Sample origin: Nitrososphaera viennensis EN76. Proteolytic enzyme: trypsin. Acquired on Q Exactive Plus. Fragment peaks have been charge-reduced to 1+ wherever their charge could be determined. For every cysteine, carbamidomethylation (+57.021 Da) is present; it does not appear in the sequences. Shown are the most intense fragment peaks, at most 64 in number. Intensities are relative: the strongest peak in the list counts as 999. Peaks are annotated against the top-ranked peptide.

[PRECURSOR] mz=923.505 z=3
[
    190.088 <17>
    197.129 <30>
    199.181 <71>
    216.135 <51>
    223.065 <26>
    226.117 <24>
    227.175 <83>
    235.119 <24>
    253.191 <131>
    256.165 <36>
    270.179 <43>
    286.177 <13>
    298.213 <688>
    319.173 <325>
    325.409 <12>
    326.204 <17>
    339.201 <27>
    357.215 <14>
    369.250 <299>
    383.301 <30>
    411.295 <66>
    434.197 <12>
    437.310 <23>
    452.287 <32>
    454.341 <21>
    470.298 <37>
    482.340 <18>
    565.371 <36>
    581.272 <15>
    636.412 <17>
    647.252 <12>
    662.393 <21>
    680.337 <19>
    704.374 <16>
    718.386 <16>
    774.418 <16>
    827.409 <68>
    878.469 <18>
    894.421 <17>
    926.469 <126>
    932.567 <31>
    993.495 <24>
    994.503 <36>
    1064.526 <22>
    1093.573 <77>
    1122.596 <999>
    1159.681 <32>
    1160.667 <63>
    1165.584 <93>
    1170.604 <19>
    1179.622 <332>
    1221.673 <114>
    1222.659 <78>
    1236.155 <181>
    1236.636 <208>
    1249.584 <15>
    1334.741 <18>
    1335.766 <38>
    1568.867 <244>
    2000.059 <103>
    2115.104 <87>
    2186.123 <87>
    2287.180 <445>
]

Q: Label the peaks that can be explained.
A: 1122.596 = y10; 298.213 = b3; 2287.180 = y21; 1179.622 = y22++; 319.173 = y3; 369.250 = int(AILA); 1568.867 = y14; 1236.155 = y23++; 926.469 = y8; 1221.673 = y11; 2000.059 = y18; 2186.123 = y20; 2115.104 = y19; 227.175 = int(IL); 1093.573 = y20++; 199.181 = int(IL-CO); 827.409 = y7; 411.295 = b4; 216.135 = int(SK); 565.371 = b6-H2O; 197.129 = int(VP); 383.301 = a4; 235.119 = int(PH); 454.341 = a5; 1170.604 = y22-H2O++; 680.337 = y6; 1334.741 = y12; 482.340 = b5; 636.412 = b7-H2O; 774.418 = b15++; 581.272 = y5; 357.215 = int(LATA); 286.177 = int(LAT); 434.197 = y4

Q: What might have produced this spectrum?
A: IAILATADSESKPHLVPVVFVFDGSR
How sure: 99%

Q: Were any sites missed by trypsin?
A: No, none.

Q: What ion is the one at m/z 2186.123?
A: m/z 2186.123: y20, the last 20 residues (ADSESKPHLVPVVFVFDGSR), charge 1+.